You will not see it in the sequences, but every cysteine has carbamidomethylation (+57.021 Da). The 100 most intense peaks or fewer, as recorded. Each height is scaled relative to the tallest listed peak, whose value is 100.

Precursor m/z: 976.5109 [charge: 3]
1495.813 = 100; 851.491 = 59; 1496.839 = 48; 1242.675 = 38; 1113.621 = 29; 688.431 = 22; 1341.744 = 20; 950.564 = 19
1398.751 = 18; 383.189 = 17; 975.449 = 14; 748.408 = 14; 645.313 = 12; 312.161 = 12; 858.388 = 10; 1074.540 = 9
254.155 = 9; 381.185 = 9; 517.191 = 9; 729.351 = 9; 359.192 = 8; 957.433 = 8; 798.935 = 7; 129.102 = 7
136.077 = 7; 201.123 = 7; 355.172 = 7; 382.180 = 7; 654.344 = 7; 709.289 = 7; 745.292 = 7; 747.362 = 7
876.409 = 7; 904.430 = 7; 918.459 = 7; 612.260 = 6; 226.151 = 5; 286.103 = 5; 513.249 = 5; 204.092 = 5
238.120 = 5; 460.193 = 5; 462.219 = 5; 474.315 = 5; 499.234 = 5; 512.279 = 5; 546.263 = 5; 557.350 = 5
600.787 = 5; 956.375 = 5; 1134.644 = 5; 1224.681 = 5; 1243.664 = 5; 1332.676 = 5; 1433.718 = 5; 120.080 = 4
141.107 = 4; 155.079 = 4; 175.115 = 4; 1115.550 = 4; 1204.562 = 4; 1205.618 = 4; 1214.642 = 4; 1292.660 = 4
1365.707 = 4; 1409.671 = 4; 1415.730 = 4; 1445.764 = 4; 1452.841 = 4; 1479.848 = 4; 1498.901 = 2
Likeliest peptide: EVTSDSGSIVVSGLTPGVEYVYTISVLR
Chance of being right: 90%
PTMs: none | Formula: C130H211N31O45 | Intensity explained: 58% | Backbone bonds with an ion: 12 of 27 | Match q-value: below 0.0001 | Observed mass: 2926.511 Da | Stretches of unproven order: E1-I9, S12-L14, T23-L27
Ions assigned:
mz,ion
175.115,y1
688.431,y6
851.491,y7
950.564,y8
1113.621,y9
1242.675,y10
1341.744,y11
1398.751,y12
1495.813,y13
748.408,y13++
798.935,y14++
876.409,b9
1074.540,b11
1224.681,y10-H2O
312.161,b3-H2O
745.292,b8-H2O
858.388,b9-H2O
957.433,b10-H2O
201.123,a2
155.079,internal PG
359.192,internal SGLT
383.189,internal PGVE
136.077,imm(Y)

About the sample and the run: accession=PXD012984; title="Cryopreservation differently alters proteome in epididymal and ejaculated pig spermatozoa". Taxonomy: Sus scrofa domesticus. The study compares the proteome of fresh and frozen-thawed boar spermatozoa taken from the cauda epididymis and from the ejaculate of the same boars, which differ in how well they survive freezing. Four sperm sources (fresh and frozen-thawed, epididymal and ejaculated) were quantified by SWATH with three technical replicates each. Conditions of this sample: material: spermatozoa. Digestion was done with trypsin. Run on TripleTOF 5600.